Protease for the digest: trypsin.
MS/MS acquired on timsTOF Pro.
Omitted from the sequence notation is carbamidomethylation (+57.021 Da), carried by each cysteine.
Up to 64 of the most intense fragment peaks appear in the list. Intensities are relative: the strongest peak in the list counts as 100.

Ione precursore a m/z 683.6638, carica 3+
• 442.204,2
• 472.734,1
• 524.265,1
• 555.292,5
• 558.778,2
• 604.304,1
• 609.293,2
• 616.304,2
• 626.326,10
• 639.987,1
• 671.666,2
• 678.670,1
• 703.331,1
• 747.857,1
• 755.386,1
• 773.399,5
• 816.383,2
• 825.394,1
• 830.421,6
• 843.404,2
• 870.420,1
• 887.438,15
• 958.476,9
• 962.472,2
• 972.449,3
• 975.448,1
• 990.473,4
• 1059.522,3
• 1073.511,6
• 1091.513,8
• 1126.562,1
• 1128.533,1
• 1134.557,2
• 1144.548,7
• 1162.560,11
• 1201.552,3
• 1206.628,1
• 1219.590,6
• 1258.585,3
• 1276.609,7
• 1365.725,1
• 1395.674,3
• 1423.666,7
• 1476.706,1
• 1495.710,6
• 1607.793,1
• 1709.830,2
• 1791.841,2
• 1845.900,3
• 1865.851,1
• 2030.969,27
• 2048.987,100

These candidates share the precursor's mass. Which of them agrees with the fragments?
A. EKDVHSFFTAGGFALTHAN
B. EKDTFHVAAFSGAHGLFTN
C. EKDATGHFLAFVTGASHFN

Candidate A: EKDVHSFFTAGGFALTHAN. For the b and y ions, the match counts are 20 for A, 1 for B and 3 for C.

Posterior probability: 0.99
Peak assignments: [(2048.987, "precursor"), (887.438, "y9"), (1162.560, "b10"), (626.326, "y6"), (958.476, "y10"), (1091.513, "b9"), (1144.548, "b10-H2O"), (1423.666, "b13"), (1276.609, "b12"), (1219.590, "b11"), (830.421, "y8"), (1073.511, "b9-H2O"), (773.399, "y7"), (555.292, "y5"), (990.473, "b8"), (1059.522, "y11"), (1258.585, "b12-H2O"), (972.449, "b8-H2O"), (1201.552, "b11-H2O"), (1845.900, "b17"), (1395.674, "a13"), (442.204, "y4"), (1791.841, "y17"), (843.404, "b7"), (962.472, "a8"), (1134.557, "a10"), (609.293, "b5"), (703.331, "b13-H2O^2"), (1476.706, "b14-H2O"), (870.420, "y9-NH3"), (755.386, "y7-H2O"), (747.857, "b14^2"), (1607.793, "b15"), (825.394, "b7-H2O")]